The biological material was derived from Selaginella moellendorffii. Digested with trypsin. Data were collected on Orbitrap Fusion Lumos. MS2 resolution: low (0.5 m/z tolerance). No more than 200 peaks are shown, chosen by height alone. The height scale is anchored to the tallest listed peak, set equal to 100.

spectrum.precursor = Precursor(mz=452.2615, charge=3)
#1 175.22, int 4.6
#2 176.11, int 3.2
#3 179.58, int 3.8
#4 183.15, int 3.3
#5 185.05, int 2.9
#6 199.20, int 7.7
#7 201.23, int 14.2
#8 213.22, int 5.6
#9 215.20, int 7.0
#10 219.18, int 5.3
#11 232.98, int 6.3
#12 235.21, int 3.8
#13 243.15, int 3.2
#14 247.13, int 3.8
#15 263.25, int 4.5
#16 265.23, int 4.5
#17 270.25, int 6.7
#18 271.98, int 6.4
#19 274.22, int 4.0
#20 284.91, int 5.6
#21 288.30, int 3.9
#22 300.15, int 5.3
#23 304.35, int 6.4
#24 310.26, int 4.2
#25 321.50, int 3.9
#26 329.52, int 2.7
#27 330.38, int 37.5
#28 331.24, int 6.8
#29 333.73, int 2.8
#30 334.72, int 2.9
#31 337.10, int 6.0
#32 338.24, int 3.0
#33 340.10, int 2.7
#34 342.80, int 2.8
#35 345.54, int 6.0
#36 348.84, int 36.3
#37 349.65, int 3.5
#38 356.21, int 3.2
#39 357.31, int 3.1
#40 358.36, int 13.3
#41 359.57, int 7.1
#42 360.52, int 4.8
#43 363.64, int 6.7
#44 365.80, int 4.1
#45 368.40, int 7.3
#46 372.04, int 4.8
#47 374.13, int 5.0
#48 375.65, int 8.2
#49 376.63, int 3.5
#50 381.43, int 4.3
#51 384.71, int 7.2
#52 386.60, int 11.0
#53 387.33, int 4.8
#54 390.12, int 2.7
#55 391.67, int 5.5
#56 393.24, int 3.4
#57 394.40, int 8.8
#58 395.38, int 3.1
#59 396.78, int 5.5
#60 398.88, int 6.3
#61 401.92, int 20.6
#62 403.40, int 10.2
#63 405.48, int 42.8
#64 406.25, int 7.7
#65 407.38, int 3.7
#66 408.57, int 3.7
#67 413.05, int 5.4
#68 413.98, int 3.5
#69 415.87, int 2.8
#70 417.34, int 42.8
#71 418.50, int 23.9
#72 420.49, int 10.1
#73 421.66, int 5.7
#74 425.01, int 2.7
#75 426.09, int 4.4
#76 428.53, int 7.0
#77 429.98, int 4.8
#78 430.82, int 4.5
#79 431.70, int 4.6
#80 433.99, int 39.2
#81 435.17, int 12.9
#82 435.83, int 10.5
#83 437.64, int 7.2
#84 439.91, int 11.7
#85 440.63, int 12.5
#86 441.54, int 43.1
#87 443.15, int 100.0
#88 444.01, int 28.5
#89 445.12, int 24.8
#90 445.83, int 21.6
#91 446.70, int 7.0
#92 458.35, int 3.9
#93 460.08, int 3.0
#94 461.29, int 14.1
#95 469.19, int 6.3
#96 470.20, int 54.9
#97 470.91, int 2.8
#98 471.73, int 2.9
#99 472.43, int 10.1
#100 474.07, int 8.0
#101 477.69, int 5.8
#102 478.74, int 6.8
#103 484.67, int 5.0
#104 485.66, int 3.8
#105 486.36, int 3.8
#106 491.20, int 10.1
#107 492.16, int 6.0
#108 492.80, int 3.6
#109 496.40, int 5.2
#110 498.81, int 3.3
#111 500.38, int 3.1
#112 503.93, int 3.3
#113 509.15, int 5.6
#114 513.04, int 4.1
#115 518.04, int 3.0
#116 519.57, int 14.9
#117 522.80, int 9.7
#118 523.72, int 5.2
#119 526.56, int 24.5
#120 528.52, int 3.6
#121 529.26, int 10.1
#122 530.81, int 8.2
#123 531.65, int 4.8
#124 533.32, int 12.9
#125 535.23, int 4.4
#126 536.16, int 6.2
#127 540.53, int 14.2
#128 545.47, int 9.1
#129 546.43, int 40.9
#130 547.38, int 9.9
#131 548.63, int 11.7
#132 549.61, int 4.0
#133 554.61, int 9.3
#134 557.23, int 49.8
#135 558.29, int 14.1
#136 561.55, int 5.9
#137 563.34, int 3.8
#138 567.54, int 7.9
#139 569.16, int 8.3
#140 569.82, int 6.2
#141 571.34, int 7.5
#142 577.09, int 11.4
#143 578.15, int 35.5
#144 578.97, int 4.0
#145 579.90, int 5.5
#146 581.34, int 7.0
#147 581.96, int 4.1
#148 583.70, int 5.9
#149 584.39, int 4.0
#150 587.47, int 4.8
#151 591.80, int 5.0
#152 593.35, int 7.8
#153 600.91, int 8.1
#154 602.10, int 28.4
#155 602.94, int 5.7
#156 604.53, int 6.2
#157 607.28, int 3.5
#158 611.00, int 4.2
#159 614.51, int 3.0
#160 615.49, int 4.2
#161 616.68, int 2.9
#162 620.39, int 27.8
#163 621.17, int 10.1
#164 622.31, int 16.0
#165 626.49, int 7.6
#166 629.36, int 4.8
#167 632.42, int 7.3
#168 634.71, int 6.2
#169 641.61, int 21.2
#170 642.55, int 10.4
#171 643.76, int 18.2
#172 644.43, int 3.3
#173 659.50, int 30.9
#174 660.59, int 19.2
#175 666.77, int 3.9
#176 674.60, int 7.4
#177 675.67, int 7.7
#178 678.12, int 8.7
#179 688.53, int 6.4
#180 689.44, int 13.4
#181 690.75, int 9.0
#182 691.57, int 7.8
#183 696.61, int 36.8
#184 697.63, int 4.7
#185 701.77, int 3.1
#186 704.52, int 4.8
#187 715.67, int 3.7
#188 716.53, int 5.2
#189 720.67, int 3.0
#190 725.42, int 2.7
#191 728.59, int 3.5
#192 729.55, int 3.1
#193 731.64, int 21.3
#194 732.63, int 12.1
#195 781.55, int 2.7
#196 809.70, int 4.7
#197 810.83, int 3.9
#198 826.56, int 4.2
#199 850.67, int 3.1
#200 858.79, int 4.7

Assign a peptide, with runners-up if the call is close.
SLRPLELELER (prob. 0.98)

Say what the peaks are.
y3 at 417.34, y4 at 546.43, y5 at 659.50, y5²⁺ at 330.38, y9²⁺ at 578.15, b2 at 201.23, b6 at 696.61, b6²⁺ at 348.84, b7²⁺ at 405.48, b8²⁺ at 470.20, b9²⁺ at 526.56, y4 iso1 at 547.38, b6 iso1 at 697.63